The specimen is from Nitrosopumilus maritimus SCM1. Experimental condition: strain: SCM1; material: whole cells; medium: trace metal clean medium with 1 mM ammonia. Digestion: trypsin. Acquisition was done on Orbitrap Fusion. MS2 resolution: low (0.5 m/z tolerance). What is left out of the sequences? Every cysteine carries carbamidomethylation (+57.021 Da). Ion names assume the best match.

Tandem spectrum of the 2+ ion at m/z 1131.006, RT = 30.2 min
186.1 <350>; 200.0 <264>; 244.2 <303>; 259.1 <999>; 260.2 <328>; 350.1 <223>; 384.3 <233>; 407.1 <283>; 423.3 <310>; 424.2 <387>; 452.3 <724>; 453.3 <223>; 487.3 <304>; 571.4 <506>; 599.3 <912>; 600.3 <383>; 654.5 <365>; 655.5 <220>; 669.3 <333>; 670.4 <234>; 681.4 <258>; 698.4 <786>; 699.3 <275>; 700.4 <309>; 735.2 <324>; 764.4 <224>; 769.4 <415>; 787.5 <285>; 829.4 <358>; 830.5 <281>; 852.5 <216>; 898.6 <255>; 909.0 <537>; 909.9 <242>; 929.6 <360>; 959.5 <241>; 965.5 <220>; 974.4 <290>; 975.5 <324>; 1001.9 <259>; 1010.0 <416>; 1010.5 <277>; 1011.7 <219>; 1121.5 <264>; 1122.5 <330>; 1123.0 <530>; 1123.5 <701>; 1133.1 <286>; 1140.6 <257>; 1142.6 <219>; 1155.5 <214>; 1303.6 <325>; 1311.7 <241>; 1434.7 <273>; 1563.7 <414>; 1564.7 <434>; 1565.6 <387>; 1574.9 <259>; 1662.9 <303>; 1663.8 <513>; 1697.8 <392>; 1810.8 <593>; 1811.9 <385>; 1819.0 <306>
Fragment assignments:
- 599.3: b6
- 698.4: b7
- 452.3: b5
- 1123.5: b11-17
- 769.4: b8
- 1563.7: y12
- 600.3: b6 isotope
- 829.4: y6
- 669.3: y5
- 1303.6: b12
- 423.3: y3
- 244.2: b3
- 1662.9: y13
- 974.4: y15^2+
- 699.3: b7 isotope
- 1121.5: y8
- 681.4: b7-17
- 1140.6: b11
- 453.3: b5 isotope
Best candidate: SGVAHFVAQNEYECMDYIK
Match probability: 0.99
Formula: C99H145N25O32S2 | Theoretical neutral mass: 2259.9929 Da | Explained intensity: 34% | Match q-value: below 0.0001 | From protein: Carboxyl transferase (Nmar_0272, A9A340) | Residues: 222-240 | Protein's organism: Nitrosopumilus maritimus | Measured neutral mass: 2259.997 Da | Stretches of unproven order: S1-V3, Q9-E11, M15-D16, Y17-K19